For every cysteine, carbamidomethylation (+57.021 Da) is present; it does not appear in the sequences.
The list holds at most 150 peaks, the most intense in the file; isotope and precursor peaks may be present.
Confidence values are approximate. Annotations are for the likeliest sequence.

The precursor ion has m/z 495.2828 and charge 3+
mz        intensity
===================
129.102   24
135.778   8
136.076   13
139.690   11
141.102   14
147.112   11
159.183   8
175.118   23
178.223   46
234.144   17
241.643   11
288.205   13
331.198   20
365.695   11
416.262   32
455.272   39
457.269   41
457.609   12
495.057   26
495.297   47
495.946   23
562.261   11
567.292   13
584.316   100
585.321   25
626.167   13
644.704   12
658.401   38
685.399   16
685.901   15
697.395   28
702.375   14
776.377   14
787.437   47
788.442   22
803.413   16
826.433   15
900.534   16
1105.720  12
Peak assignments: 584.32 [b(5)], 787.44 [y(5)], 455.27 [b(4)], 658.40 [y(4)], 416.26 [y(3)], 697.40 [b(6)], 585.32 [b(5) isotope], 175.12 [y(1)], 788.44 [y(5) isotope], 900.53 [y(6)], 826.43 [b(7)], 567.29 [b(5)-NH3], 288.21 [y(2)]
Best hit: RINAEIEK[GG]QLR
Posterior probability: 99%
Molecular formula: C62H110N22O20; Precursor mass error: -0.1 ppm; Matched intensity: 47%; Backbone bonds with an ion: 7 of 10; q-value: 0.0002; Protein match: Guanine nucleotide-binding protein subunit alpha-11 (GNA11, P29992); Observed mass: 1482.827 Da; Residues whose order the peaks leave open: R1-A4

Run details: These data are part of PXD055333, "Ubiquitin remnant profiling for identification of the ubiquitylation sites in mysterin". This one is from Homo sapiens. Sample details: strain: HEK293T; material: cells; genotype: mysterin ATPase mutant (K2426A/K2775A) overexpression; extract: K-ε-GG ubiquitin remnant peptide enrichment. Protease: trypsin. Which instrument and fragmentation? Orbitrap Fusion Lumos and HCD.